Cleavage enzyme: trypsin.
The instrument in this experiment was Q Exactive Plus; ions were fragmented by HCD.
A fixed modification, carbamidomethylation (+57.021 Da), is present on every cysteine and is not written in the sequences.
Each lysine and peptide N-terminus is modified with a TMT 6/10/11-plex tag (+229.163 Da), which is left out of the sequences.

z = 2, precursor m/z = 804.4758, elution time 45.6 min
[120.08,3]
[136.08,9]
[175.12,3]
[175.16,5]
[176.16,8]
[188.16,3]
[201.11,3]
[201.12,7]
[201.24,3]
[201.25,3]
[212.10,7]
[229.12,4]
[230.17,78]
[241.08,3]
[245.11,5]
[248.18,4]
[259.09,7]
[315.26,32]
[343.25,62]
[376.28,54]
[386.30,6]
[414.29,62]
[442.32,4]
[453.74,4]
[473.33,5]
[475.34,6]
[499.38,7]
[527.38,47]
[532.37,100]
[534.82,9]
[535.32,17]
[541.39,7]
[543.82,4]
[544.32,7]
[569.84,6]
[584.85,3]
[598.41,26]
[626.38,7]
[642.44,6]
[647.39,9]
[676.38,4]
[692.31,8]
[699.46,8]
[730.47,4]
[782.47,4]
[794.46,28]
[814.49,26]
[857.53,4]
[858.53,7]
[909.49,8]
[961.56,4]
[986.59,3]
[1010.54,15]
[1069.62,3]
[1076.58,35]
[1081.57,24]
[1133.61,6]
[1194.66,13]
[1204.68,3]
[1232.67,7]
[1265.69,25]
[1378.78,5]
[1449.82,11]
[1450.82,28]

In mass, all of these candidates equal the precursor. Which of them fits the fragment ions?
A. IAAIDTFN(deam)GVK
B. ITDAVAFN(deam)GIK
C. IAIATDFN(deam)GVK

IAIATDFN(deam)GVK, option C. Counting the matched b and y ions gives 16 for A, 4 for B and 20 for C.

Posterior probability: 0.99
Peak annotations:
mz,ion
120.08,immonium F
230.17,cleaved tag
315.26,a1
343.25,b1
376.28,y1
386.30,a2
414.29,b2
475.34,y2
499.38,a3
527.38,b3
532.37,y3
598.41,b4
647.39,y4
699.46,b5
794.46,y5
814.49,b6
909.49,y6
961.56,b7
1010.54,y7
1076.58,b8
1081.57,y8
1133.61,b9
1194.66,y9
1204.68,a10
1232.67,b10
1265.69,y10